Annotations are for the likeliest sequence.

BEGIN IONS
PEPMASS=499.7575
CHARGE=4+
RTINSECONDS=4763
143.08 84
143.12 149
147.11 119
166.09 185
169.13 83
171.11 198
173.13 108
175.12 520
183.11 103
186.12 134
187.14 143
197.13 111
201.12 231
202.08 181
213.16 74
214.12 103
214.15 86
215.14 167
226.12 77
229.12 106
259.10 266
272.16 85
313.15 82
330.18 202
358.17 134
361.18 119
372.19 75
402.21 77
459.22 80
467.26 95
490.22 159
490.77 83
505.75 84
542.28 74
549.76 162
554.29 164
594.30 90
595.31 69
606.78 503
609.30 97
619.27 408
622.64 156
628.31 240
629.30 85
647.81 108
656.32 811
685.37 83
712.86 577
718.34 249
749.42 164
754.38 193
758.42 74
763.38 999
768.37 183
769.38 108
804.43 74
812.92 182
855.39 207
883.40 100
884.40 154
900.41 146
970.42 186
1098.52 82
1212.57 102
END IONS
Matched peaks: y1 +R at 175.12 | y3 +AD at 361.18 | y5 +EE at 619.27 | y6 +V at 718.34 | y7 +H at 855.39 | y8 +D at 970.42 | y9 +K at 1098.52 | y9++ at 549.76 | y10 +N at 1212.57 | y10++ at 606.78 | y11++ +V at 656.32 | y12++ +I at 712.86 | y13++ +T at 763.38 | y14++ +V at 812.92 | y14+++ at 542.28 | y16+++ +SN at 609.30 | y17+++ +G at 628.31 | b2 +IG at 171.11 | b4 +SN at 372.19 | y11-NH3++ at 647.81 | y13-H2O++ at 754.38 | b6-H2O at 554.29 | a2 at 143.12 | int. VT-CO at 173.13 | int. VT-H2O at 183.11 | int. NV-CO at 186.12 | int. TI-CO at 187.14 | int. TI-H2O at 197.13 | int. VT at 201.12 | int. SN at 202.08 | int. IV at 213.16 | int. NV at 214.12 | int. TI at 215.14 | int. VE at 229.12 | int. GSN at 259.10 | int. NKD at 358.17
Candidate: IGSNVTIVNKDHVEEADR (high)
Chemical formula: C83H138N26O31
Calculated mass: 1995.0021 Da
Mass error: -0.6 ppm
Intensity explained: 73%
Precursor neutral mass: 1995.001 Da

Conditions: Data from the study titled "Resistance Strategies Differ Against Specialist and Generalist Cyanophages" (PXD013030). Recorded for this sample: organism: Synechococcus; treatment: cyanophage infection. Proteolysis: trypsin. Instrument and fragmentation method: Q Exactive, HCD.